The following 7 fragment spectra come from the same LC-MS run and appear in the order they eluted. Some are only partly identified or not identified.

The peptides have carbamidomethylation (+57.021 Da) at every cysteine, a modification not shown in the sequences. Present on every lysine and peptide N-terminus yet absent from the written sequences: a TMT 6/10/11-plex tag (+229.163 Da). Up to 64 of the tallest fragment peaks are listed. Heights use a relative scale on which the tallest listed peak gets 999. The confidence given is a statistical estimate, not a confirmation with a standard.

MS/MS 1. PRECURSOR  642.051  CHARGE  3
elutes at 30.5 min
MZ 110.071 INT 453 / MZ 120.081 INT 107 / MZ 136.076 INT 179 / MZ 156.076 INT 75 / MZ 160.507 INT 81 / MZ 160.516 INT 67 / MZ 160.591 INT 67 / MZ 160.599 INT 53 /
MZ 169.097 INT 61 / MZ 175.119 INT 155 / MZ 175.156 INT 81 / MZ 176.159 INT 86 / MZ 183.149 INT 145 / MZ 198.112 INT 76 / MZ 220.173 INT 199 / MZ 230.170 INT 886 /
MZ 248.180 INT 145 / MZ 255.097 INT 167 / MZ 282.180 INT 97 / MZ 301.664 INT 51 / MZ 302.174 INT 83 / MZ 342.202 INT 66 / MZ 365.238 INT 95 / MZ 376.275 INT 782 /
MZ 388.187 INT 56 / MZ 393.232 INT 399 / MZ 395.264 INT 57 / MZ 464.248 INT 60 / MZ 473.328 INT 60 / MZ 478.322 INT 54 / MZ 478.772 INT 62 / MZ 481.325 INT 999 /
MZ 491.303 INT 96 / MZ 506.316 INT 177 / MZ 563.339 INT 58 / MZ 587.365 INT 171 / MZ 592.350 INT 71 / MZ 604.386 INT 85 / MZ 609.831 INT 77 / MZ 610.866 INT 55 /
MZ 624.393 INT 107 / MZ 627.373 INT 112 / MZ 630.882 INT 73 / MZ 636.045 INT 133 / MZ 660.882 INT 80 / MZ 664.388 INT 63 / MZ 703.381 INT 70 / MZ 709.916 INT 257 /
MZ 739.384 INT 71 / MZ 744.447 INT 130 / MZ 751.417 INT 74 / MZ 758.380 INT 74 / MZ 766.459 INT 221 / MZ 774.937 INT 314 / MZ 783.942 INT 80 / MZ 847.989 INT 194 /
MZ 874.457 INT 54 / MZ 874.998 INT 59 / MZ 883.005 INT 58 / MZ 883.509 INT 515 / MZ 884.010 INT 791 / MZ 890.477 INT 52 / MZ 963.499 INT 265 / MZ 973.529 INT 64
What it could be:
* YIGTSPDKLDK (confidence 99%)
Modified residues: only the fixed ones
Calculated mass: 1923.1286 Da
Neutral mass: 1923.131 Da
Assigned peaks: {"136.076": "imm. Y", "230.170": "tag ion", "365.238": "a1", "376.275": "y1", "393.232": "b1", "478.322": "a2", "481.325": "y4++", "491.303": "y2", "506.316": "b2", "563.339": "b3", "587.365": "y6++", "604.386": "y3", "630.882": "y7++", "636.045": "prec-H2O+++", "660.882": "b8++", "664.388": "b4", "709.916": "y9++", "751.417": "b5", "766.459": "y10++", "774.937": "b10++", "963.499": "b7"}

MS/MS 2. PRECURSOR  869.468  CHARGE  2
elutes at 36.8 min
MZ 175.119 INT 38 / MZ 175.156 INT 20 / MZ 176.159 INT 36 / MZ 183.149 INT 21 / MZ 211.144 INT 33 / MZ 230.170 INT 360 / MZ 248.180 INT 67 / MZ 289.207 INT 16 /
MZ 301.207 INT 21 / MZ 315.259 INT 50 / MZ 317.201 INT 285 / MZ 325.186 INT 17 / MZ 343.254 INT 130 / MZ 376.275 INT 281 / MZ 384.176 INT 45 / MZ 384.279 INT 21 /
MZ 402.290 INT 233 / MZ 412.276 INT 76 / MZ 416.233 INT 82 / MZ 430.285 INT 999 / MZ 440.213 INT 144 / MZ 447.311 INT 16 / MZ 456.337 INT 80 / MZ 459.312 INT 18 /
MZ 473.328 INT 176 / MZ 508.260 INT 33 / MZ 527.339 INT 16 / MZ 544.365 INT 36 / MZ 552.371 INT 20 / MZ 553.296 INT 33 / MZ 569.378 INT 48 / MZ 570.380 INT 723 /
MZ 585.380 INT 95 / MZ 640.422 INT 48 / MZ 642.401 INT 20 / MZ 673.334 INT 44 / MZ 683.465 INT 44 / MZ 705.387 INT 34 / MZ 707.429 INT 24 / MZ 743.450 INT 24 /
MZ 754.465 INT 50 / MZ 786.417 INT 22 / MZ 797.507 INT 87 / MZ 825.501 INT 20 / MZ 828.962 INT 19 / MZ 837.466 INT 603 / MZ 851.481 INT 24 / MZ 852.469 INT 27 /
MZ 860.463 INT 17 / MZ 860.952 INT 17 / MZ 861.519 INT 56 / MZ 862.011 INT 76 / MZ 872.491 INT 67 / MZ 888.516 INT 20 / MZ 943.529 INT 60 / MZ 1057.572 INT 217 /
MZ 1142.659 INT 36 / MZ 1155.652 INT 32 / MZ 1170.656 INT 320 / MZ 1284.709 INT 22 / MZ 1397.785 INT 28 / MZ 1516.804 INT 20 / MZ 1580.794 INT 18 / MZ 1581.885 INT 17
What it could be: unassigned
Neutral mass: 1736.921 Da

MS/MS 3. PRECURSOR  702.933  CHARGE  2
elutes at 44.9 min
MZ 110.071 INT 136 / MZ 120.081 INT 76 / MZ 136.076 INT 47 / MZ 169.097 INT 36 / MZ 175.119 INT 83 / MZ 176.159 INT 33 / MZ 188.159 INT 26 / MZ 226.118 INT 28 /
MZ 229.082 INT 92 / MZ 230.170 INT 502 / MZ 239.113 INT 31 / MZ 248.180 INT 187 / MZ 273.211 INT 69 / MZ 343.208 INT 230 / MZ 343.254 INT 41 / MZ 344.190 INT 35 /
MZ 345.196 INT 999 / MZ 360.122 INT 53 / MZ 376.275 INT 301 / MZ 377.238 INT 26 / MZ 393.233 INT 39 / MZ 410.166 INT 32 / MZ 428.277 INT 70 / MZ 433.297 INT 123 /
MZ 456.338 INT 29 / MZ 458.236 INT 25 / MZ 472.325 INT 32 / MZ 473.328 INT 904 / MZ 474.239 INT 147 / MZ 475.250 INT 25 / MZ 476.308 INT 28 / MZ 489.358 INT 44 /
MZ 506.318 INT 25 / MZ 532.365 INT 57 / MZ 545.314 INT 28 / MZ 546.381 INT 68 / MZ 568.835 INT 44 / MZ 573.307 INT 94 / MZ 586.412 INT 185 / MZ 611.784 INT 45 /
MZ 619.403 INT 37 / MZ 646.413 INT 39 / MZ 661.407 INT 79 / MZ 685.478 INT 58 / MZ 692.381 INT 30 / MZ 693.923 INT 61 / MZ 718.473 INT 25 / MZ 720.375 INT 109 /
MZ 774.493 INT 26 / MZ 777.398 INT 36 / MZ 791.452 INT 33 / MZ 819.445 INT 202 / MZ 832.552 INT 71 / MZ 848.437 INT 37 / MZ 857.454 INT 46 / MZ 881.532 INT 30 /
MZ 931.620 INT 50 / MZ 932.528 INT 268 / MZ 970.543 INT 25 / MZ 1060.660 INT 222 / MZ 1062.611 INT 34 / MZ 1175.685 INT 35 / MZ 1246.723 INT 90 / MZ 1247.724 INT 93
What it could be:
* N(deam)EVFVLPK (confidence 99%)
Modified residues: deamidation on N1
Calculated mass: 1403.8430 Da
Protein: Adenosylhomocysteinase (ahcY, A0A6P1ZNC1)
Neutral mass: 1403.851 Da
Assigned peaks: {"120.081": "imm. F", "230.170": "tag ion", "345.196": "b1", "376.275": "y1", "473.328": "y2", "474.239": "b2", "545.314": "a3", "573.307": "b3", "586.412": "y3", "685.478": "y4", "692.381": "a4", "693.923": "prec-H2O++", "720.375": "b4", "791.452": "a5", "819.445": "b5", "832.552": "y5", "931.620": "y6", "932.528": "b6", "1060.660": "y7"}

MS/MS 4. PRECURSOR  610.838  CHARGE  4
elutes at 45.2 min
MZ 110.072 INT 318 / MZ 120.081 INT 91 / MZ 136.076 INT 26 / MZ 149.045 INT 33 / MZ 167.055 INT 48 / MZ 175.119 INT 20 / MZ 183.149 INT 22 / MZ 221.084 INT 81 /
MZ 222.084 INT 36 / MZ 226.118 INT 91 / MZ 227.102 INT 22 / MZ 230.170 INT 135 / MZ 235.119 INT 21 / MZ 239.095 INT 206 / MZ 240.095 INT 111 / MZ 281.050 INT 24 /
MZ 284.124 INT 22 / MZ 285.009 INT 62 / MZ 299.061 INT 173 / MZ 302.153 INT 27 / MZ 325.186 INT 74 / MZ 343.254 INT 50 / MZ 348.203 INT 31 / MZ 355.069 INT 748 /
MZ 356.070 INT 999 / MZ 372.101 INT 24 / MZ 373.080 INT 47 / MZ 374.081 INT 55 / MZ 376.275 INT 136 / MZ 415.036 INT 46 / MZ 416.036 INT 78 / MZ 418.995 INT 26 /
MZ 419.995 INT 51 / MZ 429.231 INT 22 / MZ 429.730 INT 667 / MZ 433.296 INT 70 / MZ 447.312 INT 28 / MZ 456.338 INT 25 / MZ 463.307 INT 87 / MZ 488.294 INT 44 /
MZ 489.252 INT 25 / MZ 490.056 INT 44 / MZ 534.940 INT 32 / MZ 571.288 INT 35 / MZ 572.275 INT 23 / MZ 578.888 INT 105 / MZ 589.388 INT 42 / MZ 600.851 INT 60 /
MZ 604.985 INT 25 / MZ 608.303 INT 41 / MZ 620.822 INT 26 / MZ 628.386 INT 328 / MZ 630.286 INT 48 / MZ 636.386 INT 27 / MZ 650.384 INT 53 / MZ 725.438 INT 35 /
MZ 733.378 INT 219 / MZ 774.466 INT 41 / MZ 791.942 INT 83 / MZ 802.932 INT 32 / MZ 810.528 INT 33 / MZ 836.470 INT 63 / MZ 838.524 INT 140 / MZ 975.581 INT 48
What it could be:
* LLGDPIHPQVPADPEFSK and a sodium ion in place of a proton (+21.982 Da), position not fixed by the fragments (confidence 90%)
Protein: Uncharacterized protein (DQK91_07170, A0A6P1ZM83)
Neutral mass: 2439.323 Da
Assigned peaks: {"110.072": "imm. H", "120.081": "imm. F", "230.170": "tag ion", "325.186": "internal PQV", "343.254": "b1", "348.203": "internal PIH", "376.275": "y1", "456.338": "b2", "463.307": "y2", "488.294": "b7++", "534.940": "y12+++", "571.288": "y8++", "600.851": "b9++", "604.985": "y14+++", "620.822": "y9++", "628.386": "b4", "630.286": "internal PQVPAD(na)", "650.384": "b10++", "725.438": "b5", "733.378": "y11++", "802.932": "b13++", "810.528": "a6", "836.470": "y5", "838.524": "b6", "975.581": "b7"}

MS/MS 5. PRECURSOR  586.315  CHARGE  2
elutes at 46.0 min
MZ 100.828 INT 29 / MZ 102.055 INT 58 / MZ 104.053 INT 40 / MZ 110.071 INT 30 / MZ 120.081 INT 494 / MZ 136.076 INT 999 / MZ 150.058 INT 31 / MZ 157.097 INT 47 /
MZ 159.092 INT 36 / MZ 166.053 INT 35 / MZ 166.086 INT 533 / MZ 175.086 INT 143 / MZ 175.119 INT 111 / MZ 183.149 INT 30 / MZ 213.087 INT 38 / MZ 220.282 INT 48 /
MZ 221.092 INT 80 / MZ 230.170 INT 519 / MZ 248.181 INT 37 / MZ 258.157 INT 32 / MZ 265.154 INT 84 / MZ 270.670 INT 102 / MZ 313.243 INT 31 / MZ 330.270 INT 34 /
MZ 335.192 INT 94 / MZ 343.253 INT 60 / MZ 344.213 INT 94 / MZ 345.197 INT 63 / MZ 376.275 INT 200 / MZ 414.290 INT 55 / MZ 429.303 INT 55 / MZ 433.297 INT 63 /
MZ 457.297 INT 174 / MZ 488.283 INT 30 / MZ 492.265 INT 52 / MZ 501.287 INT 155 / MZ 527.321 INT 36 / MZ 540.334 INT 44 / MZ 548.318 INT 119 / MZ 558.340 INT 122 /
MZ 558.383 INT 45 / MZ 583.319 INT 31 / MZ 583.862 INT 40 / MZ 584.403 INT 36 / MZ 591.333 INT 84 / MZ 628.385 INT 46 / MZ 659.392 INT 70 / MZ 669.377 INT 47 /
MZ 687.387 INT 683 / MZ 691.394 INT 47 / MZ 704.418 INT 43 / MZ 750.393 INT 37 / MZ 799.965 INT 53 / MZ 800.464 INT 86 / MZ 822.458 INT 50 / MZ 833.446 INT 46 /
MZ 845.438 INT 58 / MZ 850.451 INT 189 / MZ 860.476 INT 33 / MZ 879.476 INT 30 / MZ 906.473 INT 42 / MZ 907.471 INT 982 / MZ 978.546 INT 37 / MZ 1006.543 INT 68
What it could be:
* NITEYGVF (confidence 99%)
Modified residues: only the fixed ones
Calculated mass: 1170.6124 Da
Protein: Small ribosomal subunit protein bS1 (DQK91_03295, A0A6P1ZKT8)
Neutral mass: 1170.615 Da
Assigned peaks: {"102.055": "imm. E", "120.081": "imm. F", "136.076": "imm. Y", "157.097": "internal GV", "166.086": "y1", "221.092": "internal YG", "230.170": "tag ion", "265.154": "y2", "344.213": "b1", "429.303": "a2", "457.297": "b2", "540.334": "b3-H2O", "558.340": "b3", "659.392": "a4", "669.377": "b4-H2O", "687.387": "b4", "822.458": "a5", "850.451": "b5", "879.476": "a6", "907.471": "b6", "978.546": "a7", "1006.543": "b7"}

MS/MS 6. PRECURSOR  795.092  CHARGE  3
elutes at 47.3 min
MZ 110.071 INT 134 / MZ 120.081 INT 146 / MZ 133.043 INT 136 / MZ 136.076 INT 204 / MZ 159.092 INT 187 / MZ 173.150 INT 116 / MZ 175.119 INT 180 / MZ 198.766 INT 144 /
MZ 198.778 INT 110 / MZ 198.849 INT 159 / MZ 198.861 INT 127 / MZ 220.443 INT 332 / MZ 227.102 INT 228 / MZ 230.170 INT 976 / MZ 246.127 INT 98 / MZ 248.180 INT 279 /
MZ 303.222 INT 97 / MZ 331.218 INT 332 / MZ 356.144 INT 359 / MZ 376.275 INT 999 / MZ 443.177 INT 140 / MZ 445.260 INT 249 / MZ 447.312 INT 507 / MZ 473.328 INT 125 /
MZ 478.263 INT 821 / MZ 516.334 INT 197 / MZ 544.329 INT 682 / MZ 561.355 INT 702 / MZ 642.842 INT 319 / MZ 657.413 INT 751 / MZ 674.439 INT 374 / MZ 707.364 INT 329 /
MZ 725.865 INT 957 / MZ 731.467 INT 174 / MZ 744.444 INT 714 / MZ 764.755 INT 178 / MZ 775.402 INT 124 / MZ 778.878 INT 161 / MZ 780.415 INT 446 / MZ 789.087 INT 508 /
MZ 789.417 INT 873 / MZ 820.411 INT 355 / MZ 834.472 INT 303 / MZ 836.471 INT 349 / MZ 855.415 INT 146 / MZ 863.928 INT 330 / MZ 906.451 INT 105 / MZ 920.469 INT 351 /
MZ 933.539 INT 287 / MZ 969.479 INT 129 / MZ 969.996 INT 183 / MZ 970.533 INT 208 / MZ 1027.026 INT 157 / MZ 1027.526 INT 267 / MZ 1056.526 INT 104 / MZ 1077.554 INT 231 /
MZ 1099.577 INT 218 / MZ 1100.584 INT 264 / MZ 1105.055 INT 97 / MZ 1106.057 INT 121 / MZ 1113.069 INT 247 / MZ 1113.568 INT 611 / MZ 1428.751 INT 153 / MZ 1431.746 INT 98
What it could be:
* TNVISPEELTDVCLNAK with a sodium ion in place of a proton (+21.982 Da) (unlocalised) (confidence 90%)
Neutral mass: 2382.254 Da
Assigned peaks: {"133.043": "imm. C(cam)", "227.102": "internal PE", "230.170": "tag ion", "303.222": "a1", "331.218": "b1", "356.144": "internal PEE", "376.275": "y1", "443.177": "internal SPEE", "445.260": "b2", "447.312": "y2", "516.334": "a3", "544.329": "b3", "561.355": "y3", "642.842": "y9++", "657.413": "b4", "674.439": "y4", "707.364": "y10++", "744.444": "b5", "789.087": "prec-H2O+++", "789.417": "prec-NH3+++", "820.411": "y12++", "834.472": "y5", "855.415": "y13-NH3++", "863.928": "y13++", "920.469": "y14++", "933.539": "y6", "969.996": "y15++", "970.533": "b7", "1027.026": "y16++", "1027.526": "y16++ isotope", "1099.577": "b8", "1100.584": "b8 isotope"}

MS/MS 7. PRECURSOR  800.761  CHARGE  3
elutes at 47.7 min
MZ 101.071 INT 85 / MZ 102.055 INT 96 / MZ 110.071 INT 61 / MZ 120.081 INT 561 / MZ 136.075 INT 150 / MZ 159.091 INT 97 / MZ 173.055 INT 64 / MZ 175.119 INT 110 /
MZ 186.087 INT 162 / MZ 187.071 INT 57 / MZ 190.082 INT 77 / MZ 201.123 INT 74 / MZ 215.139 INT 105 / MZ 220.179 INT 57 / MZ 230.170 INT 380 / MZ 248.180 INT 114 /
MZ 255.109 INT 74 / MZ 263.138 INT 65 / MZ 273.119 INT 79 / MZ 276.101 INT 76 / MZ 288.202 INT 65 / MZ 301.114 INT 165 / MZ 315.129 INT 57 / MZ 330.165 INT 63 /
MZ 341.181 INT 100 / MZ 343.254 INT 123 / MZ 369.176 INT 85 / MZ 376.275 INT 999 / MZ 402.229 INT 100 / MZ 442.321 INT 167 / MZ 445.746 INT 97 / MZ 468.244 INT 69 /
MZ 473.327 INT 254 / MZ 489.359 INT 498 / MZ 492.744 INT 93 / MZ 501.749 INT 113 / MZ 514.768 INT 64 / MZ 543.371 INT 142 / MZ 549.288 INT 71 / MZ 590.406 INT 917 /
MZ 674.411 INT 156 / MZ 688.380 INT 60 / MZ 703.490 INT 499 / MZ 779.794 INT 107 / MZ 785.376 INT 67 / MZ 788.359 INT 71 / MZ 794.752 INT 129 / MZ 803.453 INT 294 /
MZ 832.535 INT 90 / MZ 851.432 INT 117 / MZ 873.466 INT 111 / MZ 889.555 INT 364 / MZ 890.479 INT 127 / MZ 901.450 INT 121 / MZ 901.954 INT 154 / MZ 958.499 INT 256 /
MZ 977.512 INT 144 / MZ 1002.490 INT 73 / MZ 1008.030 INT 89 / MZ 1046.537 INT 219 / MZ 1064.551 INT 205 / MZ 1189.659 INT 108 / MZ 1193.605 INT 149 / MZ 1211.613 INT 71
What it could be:
* LVTMESSSFN(deam)GQGEITLK (confidence 85%)
* LVTMESSSFNGQ(deam)GEITLK (confidence 10%)
Same sequence; the site is what is uncertain.
Modified residues: deamidation on N10
Calculated mass: 2399.2660 Da
Neutral mass: 2399.261 Da
Assigned peaks, taking the likeliest candidate: {"101.071": "imm. Q", "102.055": "imm. E", "120.081": "imm. F", "173.055": "internal N(deam)G", "186.087": "internal GQ", "187.071": "internal GE", "201.123": "internal VT", "215.139": "internal IT", "230.170": "tag ion", "301.114": "internal N(deam)GQ", "315.129": "internal QGE", "343.254": "b1", "376.275": "y1", "442.321": "b2", "489.359": "y2", "543.371": "b3", "590.406": "y3", "674.411": "b4", "703.490": "y4", "794.752": "prec-H2O+++", "803.453": "b5", "832.535": "y5", "889.555": "y6", "890.479": "b6", "977.512": "b7", "1046.537": "b8-H2O", "1064.551": "b8", "1189.659": "y9", "1193.605": "b9-H2O", "1211.613": "b9"}

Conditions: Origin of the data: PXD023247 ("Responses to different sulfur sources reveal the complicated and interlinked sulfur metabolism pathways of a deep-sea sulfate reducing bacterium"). Source organism: Oceanidesulfovibrio marinus. Sample conditions: run type: fraction series; strain: CS1; material: cells. Proteins were subjected to digestion with trypsin. Spectra were recorded on Q Exactive Plus using HCD fragmentation.